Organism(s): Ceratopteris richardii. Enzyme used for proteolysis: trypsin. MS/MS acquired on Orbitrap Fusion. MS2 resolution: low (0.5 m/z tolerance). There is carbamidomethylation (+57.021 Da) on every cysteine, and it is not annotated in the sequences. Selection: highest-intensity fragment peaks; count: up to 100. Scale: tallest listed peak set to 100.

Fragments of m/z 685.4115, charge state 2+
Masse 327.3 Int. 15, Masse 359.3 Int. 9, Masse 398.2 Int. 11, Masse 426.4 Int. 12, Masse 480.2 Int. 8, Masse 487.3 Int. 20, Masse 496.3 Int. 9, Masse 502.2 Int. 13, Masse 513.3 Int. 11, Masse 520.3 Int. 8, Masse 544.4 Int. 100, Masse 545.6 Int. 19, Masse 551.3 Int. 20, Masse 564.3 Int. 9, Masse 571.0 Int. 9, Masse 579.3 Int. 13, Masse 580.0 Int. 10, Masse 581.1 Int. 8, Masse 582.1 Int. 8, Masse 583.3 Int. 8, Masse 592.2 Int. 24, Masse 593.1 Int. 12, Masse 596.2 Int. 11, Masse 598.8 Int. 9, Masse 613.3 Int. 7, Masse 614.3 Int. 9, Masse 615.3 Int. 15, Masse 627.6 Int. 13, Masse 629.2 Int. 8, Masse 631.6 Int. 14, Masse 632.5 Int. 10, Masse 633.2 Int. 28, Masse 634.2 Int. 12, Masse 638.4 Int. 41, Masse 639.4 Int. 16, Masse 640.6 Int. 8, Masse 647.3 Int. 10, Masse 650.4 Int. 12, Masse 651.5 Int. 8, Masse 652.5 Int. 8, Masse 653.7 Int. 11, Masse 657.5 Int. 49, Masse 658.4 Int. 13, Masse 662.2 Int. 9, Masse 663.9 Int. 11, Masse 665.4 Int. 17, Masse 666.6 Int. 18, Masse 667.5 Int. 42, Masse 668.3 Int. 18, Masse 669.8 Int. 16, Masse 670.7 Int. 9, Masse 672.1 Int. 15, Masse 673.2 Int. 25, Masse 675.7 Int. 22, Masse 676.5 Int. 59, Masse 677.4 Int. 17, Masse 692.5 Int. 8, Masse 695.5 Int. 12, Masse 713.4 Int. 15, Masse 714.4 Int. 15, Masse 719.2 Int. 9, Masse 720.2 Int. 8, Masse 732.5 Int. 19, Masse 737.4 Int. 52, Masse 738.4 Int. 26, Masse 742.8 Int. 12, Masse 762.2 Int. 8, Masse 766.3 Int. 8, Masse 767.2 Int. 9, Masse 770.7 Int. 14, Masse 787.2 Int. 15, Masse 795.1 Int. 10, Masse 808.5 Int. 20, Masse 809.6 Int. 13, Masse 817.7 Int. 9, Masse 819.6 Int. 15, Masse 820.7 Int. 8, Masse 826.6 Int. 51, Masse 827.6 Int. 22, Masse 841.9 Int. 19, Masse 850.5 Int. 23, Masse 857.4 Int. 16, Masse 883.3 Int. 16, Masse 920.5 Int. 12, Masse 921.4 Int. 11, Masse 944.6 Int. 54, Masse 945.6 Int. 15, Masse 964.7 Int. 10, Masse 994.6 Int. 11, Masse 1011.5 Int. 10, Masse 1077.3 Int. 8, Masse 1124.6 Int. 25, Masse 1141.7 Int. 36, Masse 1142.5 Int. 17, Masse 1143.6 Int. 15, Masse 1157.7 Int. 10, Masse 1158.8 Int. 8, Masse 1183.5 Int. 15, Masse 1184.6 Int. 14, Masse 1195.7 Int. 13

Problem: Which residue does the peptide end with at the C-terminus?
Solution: R (arginine).

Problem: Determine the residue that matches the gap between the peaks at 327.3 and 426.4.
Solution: Difference 99.1, in line with valine (V) (residue mass 99.1).

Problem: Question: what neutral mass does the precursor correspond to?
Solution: From (m/z − 1.00728) × 2 we get 1368.808 Da.

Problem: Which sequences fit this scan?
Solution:
* IVNVSSILGQLAR | 0.99

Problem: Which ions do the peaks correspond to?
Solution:
mz,ion
327.3,b3
359.3,y3
426.4,b4
487.3,y4
496.3,b5-NH3
513.3,b5
544.4,y5
583.3,b6-NH3
629.2,y12^2+
657.5,y6
658.4,y6 isotope
676.5,parent-H2O^2+
713.4,b7
808.5,b8-H2O
809.6,b8-H2O isotope
826.6,b8
827.6,b8 isotope
944.6,y9
945.6,y9 isotope
994.6,b10-NH3
1011.5,b10
1157.7,y11
1158.8,y11 isotope
1195.7,b12

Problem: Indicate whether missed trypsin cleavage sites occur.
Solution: No, none.

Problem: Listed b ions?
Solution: b3, b4, b5, b7, b8, b10 and b12.

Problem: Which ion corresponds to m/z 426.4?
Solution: m/z 426.4: b4, the first 4 residues (IVNV), charge 1+.